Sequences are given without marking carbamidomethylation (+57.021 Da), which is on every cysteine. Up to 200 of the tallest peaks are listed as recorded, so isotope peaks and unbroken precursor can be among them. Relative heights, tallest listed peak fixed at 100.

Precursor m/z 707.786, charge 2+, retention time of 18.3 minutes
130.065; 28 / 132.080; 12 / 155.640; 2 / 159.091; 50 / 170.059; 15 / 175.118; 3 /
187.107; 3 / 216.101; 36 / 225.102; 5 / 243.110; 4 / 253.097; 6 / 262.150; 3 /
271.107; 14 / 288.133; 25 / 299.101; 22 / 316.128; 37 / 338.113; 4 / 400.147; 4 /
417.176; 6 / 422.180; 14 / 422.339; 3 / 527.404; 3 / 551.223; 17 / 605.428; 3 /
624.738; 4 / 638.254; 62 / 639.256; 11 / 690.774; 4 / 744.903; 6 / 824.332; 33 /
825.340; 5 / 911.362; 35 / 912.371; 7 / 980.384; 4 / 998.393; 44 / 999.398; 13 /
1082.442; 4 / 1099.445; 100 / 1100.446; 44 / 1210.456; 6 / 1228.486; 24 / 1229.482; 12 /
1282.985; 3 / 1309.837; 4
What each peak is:
| m/z | ion |
|---|---|
| 175.118 | y1 +R |
| 262.150 | y2 +S |
| 422.180 | y3 +C |
| 551.223 | y4 +E |
| 638.254 | y5 +S |
| 824.332 | y6 +W |
| 911.362 | y7 +S |
| 998.393 | y8 +S |
| 1099.445 | y9 +T |
| 1228.486 | y10 +E |
| 316.128 | b2 +WE |
| 417.176 | b3 +T |
| 980.384 | y8-H2O |
| 288.133 | a2 |
| 159.091 | W immonium |
| 639.256 | y5 13C |
| 825.340 | y6 13C |
| 912.371 | y7 13C |
| 999.398 | y8 13C |
| 1100.446 | y9 13C |
| 1229.482 | y10 13C |
Proposed sequence: WETSSWSECSR [99%]
Modifications: only the fixed ones; Molecular formula: C59H83N17O22S; Source protein: ADAMTS-like protein 2 (Adamtsl2, Q7TSK7); Measured neutral mass: 1413.557 Da

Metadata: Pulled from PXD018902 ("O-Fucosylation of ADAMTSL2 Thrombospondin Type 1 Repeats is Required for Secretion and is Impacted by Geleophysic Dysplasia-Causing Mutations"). Material from Mus musculus was analysed. Sample details: strain: HEK293T (expression host); material: purified recombinant ADAMTSL2-Myc-6xHis protein. Digestion of the proteins employed trypsin. Fragmentation: HCD; instrument: Q Exactive.